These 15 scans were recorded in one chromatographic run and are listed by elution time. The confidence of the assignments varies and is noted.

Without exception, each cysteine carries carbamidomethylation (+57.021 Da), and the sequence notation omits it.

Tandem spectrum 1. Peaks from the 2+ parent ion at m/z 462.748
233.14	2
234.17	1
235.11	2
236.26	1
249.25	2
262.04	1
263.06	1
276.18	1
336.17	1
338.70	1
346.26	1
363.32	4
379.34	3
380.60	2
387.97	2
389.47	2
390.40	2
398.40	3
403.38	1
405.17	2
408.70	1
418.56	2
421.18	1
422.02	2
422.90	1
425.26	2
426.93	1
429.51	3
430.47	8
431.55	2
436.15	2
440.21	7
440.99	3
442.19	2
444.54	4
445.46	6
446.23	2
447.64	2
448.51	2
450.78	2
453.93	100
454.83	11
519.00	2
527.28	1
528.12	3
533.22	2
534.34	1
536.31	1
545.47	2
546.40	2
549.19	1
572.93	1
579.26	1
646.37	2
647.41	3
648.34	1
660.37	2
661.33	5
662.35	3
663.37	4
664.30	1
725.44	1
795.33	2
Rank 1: unidentified

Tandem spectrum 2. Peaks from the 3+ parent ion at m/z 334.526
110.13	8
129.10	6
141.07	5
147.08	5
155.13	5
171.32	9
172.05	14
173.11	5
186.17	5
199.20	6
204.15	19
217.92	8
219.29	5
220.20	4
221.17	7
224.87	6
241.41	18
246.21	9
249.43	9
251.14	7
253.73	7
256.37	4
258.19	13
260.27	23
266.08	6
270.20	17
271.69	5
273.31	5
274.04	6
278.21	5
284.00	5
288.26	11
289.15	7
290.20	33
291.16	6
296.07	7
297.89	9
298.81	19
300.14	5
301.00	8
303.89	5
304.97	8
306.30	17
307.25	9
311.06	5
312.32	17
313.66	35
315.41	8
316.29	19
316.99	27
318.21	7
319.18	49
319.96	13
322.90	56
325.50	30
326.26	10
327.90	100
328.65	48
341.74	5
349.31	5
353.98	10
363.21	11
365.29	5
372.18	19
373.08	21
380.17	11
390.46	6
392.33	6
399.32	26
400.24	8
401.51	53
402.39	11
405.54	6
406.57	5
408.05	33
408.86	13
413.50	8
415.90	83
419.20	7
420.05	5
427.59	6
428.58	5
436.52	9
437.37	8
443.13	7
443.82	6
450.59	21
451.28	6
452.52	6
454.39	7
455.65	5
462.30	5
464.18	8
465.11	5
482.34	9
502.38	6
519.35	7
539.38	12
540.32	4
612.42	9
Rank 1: unassigned

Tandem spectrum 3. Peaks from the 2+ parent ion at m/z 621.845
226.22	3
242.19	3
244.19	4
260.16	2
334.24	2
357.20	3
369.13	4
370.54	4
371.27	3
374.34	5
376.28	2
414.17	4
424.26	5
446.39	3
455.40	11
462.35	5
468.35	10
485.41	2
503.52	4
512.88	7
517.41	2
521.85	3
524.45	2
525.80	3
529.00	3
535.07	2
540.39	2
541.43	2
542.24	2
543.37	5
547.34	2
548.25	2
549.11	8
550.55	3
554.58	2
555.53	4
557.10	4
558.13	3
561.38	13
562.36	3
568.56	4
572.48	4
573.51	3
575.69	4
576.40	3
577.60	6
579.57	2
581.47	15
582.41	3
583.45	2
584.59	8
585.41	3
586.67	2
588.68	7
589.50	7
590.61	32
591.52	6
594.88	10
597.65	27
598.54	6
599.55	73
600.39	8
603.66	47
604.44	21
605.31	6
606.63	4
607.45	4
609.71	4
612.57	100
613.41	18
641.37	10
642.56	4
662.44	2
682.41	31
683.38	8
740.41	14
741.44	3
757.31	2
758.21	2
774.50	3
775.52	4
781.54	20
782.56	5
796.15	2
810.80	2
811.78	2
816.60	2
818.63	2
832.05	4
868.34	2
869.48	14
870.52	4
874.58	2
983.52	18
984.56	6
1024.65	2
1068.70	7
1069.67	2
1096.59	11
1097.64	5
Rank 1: QLDQRLNDLK (fair, 70%) / another sequence or form (speculative, 30%)
Marked peaks: y2 at 260.16, b5 at 641.37, b8 at 983.52, b9 at 1096.59, y6-H2O at 740.41, y7-NH3 at 869.48, b4-NH3 at 468.35, prec-H2O^2 at 612.57, b5 M+1 at 642.56, y7-NH3 M+1 at 870.52

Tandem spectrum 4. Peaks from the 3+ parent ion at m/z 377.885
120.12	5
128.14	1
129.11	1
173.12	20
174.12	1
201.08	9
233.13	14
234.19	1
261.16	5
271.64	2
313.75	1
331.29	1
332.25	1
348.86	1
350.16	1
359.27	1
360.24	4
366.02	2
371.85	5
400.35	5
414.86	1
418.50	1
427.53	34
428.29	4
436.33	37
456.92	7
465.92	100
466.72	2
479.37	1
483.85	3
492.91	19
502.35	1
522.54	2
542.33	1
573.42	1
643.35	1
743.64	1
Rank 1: M[+15.9949]IEEKPKIK (tentative, 40%) / another sequence or form (tentative, 60%)
Marked peaks: y7^2 at 436.33, y8^2 at 492.91, b2 at 261.16, y8-H2O^2 at 483.85, a1 at 120.12, a2 at 233.13, y7-H2O^2 or b7-H2O^2 at 427.53

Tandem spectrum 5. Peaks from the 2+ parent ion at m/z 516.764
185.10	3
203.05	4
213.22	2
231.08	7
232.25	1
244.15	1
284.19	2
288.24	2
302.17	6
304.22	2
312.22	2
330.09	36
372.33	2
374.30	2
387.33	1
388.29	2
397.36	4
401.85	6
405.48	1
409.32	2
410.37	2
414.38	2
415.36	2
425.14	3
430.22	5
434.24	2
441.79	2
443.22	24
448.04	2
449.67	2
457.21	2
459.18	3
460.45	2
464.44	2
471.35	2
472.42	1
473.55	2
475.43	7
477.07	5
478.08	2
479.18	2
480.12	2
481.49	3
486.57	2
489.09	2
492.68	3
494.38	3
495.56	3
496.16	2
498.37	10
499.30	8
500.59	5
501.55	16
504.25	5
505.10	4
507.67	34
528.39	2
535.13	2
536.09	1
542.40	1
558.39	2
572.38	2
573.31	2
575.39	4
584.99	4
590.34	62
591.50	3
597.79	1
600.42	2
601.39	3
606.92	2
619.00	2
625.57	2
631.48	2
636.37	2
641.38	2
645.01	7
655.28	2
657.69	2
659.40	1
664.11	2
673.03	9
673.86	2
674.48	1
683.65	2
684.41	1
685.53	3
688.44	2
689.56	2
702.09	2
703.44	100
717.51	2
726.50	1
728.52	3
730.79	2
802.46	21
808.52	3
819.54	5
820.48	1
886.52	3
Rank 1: DDVIDTLNK (tentative, 55%) / DVDIDTLNK (speculative, 20%) / another sequence or form (speculative, 25%)
Two adjacent residues could be the other way round.
Marked peaks, assuming the first: y5 at 590.34, y6 at 703.44, y7 at 802.46, b2 at 231.08, b3 at 330.09, b4 at 443.22, b5 at 558.39, b8 at 886.52, y4-H2O at 457.21, y5-H2O at 572.38, b4-H2O at 425.14, a2 at 203.05, a3 at 302.17, prec-H2O^2 at 507.67, y5 M+1 at 591.50

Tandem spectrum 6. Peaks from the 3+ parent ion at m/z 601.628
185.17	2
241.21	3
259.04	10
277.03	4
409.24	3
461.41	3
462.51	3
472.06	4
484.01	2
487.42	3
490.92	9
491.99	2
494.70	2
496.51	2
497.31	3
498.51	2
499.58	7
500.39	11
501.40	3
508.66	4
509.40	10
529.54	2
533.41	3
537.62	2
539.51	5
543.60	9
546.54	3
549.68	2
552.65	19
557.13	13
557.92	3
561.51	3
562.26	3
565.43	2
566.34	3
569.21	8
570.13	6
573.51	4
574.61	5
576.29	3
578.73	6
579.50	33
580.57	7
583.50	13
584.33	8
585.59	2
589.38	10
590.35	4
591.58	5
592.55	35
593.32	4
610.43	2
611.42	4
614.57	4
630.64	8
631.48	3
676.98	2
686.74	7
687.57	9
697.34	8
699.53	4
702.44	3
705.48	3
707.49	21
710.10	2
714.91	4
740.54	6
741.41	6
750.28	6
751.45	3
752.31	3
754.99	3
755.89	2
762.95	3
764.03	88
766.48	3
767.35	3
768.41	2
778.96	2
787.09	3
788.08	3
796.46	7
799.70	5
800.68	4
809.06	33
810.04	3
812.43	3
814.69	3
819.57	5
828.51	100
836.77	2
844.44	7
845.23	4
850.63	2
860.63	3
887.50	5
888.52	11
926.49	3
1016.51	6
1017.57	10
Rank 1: none found

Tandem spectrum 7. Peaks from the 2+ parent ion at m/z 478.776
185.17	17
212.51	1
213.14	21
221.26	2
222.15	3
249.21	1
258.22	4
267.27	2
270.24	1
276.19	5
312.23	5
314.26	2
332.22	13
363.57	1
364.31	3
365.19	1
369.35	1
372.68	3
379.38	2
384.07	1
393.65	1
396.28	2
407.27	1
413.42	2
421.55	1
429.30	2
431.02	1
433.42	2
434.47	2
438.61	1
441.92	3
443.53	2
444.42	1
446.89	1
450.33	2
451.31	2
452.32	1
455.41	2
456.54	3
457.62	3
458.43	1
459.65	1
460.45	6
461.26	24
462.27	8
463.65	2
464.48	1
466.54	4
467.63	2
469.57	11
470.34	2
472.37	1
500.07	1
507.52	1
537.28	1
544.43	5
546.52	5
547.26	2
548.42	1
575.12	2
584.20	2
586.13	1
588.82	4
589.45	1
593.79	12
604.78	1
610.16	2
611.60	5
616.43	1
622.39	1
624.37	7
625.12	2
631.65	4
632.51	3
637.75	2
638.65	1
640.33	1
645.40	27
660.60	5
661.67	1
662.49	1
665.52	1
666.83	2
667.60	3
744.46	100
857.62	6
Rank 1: VLVTSFYK (fair, 75%) / another sequence or form (speculative, 25%)
Marked peaks: y4 at 544.43, y5 at 645.40, y6 at 744.46, y7 at 857.62, b2 at 213.14, b3 at 312.23, a2 at 185.17, prec-H2O^2 at 469.57

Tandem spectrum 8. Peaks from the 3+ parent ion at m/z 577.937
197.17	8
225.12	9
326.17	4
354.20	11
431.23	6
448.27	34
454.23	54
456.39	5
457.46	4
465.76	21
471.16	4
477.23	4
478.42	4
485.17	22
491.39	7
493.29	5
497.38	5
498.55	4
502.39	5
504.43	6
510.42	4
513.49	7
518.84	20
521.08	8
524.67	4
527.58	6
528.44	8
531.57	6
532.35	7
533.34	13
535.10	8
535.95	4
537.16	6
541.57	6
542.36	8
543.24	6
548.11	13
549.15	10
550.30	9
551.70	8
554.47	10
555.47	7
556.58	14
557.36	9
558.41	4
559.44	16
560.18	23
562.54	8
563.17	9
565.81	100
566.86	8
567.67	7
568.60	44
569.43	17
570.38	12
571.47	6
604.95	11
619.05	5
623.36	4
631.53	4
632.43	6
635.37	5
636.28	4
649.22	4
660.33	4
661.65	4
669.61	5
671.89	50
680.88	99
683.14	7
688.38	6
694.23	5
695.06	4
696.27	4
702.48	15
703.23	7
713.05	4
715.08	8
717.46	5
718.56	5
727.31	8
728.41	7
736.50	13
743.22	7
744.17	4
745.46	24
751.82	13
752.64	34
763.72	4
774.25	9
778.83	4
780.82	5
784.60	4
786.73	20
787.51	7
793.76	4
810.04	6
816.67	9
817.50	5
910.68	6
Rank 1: not identified

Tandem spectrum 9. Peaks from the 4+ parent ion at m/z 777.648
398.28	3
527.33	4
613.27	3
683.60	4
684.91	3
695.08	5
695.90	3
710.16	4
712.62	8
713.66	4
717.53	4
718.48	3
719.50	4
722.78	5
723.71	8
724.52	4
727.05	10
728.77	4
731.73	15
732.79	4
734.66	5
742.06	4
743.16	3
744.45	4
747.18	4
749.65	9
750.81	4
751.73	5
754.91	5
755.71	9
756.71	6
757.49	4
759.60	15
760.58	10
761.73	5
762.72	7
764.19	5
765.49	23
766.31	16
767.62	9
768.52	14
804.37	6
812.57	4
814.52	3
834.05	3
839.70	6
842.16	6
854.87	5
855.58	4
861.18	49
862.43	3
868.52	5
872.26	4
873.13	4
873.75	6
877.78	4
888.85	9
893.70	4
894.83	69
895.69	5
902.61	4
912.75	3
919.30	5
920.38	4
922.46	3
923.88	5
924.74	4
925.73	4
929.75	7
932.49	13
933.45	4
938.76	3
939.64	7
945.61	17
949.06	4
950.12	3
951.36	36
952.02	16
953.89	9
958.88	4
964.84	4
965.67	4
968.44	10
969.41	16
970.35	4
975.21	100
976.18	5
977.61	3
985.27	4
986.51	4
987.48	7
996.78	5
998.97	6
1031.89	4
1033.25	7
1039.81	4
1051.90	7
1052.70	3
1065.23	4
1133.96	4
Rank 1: unassigned

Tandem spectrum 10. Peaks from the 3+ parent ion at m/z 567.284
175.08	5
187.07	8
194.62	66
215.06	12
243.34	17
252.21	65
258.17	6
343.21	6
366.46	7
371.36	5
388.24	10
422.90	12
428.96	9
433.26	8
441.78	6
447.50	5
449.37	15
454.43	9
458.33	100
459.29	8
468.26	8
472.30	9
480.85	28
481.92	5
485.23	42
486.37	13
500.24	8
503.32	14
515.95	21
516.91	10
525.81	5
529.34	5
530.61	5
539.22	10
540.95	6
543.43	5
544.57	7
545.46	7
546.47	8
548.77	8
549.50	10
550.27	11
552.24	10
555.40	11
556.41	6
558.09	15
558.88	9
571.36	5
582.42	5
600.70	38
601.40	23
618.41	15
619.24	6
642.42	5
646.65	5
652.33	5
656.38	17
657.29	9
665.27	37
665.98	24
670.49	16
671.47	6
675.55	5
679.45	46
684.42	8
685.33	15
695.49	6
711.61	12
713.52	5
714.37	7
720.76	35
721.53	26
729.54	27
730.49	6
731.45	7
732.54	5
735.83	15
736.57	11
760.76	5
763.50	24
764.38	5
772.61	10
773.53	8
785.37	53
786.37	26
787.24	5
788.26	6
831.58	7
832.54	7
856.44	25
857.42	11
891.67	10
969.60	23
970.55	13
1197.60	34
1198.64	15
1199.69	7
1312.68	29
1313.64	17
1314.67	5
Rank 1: no reliable match

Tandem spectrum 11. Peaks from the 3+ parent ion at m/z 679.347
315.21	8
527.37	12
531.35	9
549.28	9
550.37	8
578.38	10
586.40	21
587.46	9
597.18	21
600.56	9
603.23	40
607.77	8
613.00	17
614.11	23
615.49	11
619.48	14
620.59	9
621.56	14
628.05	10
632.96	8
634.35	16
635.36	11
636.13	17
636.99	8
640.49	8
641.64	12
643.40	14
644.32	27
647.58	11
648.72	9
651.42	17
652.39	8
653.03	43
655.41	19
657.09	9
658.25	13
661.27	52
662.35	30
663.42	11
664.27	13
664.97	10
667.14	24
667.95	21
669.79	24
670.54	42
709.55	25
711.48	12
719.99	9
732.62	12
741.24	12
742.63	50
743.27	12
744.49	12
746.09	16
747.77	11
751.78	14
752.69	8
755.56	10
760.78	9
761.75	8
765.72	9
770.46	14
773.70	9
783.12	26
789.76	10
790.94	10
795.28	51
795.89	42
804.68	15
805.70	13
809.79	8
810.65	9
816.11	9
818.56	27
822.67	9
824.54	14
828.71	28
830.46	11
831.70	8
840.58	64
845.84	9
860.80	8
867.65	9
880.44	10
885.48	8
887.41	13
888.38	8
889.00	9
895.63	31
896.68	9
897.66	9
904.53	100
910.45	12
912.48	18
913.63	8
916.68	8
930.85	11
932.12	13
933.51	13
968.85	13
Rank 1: no peptide assigned

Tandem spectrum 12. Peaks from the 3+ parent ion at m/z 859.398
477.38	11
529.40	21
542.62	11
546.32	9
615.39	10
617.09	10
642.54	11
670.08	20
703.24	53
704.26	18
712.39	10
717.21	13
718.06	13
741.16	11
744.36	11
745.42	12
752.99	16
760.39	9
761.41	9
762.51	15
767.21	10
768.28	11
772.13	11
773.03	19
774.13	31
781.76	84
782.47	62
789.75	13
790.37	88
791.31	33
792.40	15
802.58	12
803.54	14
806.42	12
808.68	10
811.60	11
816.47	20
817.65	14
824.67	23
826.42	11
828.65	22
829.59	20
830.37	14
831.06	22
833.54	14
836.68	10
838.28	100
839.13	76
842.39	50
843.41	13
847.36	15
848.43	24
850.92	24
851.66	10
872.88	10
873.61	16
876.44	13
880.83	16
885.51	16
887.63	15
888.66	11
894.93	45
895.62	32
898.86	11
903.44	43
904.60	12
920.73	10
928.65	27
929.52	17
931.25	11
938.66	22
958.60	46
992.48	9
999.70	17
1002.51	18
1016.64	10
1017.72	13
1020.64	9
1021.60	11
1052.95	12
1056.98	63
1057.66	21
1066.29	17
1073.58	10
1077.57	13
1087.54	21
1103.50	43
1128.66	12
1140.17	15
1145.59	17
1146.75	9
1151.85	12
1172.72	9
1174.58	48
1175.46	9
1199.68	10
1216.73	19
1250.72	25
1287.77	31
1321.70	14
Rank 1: no peptide assigned

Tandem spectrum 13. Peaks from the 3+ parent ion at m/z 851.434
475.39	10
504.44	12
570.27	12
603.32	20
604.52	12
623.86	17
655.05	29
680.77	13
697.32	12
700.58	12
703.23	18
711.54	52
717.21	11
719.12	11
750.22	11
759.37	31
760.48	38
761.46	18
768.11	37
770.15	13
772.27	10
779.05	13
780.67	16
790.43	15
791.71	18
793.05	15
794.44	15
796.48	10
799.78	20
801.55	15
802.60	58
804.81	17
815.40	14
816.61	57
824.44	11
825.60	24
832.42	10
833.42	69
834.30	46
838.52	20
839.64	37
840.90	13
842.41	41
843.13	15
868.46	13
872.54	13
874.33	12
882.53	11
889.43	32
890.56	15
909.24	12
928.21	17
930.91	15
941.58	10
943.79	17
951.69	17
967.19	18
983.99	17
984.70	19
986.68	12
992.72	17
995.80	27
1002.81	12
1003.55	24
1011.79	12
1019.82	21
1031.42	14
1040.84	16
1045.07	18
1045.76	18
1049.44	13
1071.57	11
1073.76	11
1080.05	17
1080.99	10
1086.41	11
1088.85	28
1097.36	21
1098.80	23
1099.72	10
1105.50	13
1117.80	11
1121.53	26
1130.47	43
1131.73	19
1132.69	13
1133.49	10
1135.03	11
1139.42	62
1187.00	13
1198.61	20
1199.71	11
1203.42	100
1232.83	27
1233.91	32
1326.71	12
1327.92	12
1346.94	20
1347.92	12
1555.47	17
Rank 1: NIVDKYNLANYIIYYEVSTKE (speculative, 25%) / another sequence or form (fair, 75%)
Marked peaks: y9 at 1131.73, b5 at 570.27, b9 at 1031.42, b11^2 at 655.05, b12^2 at 711.54, b13^2 at 768.11, b15^2 at 930.91, b16^2 at 995.80, b17^2 at 1045.07, b18^2 at 1088.85, b19^2 at 1139.42, b20^2 at 1203.42, b20^3 at 802.60, y9 M+1 at 1132.69

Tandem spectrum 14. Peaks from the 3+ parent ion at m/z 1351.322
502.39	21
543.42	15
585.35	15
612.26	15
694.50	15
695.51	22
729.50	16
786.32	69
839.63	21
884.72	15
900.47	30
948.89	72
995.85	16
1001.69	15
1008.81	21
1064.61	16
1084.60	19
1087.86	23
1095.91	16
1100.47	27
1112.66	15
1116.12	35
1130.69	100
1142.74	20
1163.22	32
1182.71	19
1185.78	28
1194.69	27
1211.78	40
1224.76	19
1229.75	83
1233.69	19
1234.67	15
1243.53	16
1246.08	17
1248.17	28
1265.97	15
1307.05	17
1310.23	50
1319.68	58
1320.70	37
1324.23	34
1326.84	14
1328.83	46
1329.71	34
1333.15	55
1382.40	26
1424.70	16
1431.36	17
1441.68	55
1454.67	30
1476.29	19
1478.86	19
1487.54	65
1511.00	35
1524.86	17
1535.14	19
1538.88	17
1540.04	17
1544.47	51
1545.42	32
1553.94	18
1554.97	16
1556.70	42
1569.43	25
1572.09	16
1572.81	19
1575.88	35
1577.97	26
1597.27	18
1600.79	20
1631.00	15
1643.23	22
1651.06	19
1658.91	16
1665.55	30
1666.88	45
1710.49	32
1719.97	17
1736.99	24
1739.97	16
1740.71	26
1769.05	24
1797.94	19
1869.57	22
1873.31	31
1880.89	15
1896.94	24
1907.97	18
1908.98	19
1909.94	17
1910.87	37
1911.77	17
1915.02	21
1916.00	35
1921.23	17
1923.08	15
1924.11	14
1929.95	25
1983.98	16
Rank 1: AYYINQNETNVNELTKYYSQKYLTFSNSTLWQK (tentative, 40%) / another sequence or form (tentative, 60%)
Marked peaks: y10 at 1211.78, y12 at 1487.54, b12 at 1424.70, b14 at 1666.88, b16^2 at 948.89, b29^2 at 1739.97

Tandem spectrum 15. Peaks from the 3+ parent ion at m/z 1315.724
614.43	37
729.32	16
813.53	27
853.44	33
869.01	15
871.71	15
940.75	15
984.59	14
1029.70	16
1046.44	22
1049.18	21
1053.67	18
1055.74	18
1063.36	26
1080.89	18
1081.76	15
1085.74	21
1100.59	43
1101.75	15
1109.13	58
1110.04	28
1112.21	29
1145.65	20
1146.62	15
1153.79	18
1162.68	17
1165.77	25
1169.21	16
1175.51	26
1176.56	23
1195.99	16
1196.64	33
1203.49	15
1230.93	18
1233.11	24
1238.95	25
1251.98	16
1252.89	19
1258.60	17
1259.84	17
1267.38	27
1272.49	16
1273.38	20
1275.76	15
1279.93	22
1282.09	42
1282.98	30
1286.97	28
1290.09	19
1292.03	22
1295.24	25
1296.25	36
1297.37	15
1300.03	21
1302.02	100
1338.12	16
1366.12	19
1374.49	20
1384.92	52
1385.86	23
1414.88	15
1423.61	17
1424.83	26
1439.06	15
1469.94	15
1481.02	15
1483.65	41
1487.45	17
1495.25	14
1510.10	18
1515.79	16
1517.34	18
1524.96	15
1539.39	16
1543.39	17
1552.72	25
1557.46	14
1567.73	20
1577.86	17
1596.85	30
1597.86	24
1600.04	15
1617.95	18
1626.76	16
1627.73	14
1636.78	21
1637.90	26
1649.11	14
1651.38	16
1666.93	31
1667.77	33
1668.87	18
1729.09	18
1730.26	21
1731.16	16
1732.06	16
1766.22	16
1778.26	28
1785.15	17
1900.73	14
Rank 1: no reliable match

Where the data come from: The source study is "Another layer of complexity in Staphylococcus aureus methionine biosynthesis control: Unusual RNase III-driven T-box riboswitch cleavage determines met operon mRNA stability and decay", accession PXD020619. Source species: Staphylococcus aureus subsp. aureus str. Newman. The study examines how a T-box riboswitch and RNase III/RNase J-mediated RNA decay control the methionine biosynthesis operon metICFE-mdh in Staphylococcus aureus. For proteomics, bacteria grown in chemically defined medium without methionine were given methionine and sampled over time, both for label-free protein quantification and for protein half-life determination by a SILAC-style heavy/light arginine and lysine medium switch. Recorded for this sample: strain: Newman; material: cells; medium: chemically defined medium without methionine; treatment: methionine addition after methionine deprivation; dose: 10 mM methionine; time: 60 min after methionine addition; method: Orbitrap Elite, label-free. For digestion, trypsin was used. Frag. method: CID. Fragments were measured at unit resolution, so match them within 0.5 m/z.